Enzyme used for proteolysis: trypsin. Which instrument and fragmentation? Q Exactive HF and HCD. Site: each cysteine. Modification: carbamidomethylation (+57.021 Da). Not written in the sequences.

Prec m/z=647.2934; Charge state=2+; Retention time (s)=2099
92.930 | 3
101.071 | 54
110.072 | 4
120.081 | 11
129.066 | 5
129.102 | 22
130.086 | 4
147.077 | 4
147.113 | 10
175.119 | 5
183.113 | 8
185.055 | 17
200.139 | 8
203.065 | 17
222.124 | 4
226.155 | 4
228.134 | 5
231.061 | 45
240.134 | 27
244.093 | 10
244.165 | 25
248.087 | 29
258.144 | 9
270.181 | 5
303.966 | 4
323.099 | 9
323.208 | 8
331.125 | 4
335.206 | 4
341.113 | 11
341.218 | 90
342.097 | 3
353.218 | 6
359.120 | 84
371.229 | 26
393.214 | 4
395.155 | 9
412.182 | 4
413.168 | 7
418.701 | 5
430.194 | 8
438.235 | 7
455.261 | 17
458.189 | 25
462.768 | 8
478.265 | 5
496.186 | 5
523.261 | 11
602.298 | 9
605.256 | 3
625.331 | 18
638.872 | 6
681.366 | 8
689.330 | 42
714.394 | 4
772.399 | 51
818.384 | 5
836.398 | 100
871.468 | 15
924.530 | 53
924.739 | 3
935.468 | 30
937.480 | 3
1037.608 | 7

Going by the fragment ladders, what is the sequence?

The precursor, m/z 647.2934 with charge state 2+, has neutral mass 1292.572 Da.

y series, read from the C-terminus, starting from water plus a proton (19.018):
y1 147.113: +128.095 = K
y2 244.165: +97.052 = P
y3 341.218: +97.053 = P
y4 455.261: +114.043 = N
y5 602.298: +147.037 = M(+15.99)
y6 689.330: +87.032 = S
y7 836.398: +147.068 = F
y8 935.468: +99.070 = V
Difference between MH+ and the last y ion: 358.11 = residues not identified by this step

Beginning at a proton (1.007), read the b ions from the N-terminus:
b2 231.061: +230.054 = maybe D + D
b3 359.120: +128.059 = Q
b4 458.189: +99.069 = V
b5 605.256: +147.067 = F

What the steps support is <230.054>QVFSM(ox)NPPK; they leave the rest open.

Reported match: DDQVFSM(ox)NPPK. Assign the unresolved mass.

230.054 Da is DD, whose residues add up to 230.054.
Total: 1292.571 Da calculated, 1292.572 Da from the precursor.

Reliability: secure
Ion assignments:
imm Q	101.071
imm F	120.081
y1-18	129.102
y1-17	130.086
y1	147.113
int QV-28	200.139
a2	203.065
y2-18	226.155
int QV	228.134
b2	231.061
int DQ	244.093
y2	244.165
y3-18	323.208
a3	331.125
b3-18	341.113
y3	341.218
b3-17	342.097
b3	359.120
y7^2	418.701
a4	430.194
y4-17	438.235
y4	455.261
b4	458.189
int FSM(ox)N	496.186
y9-18^2	523.261
y5	602.298
b5	605.256
y6-64	625.331
y6	689.330
y7-64	772.399
y7-18	818.384
y7	836.398
y8-64	871.468
y8	935.468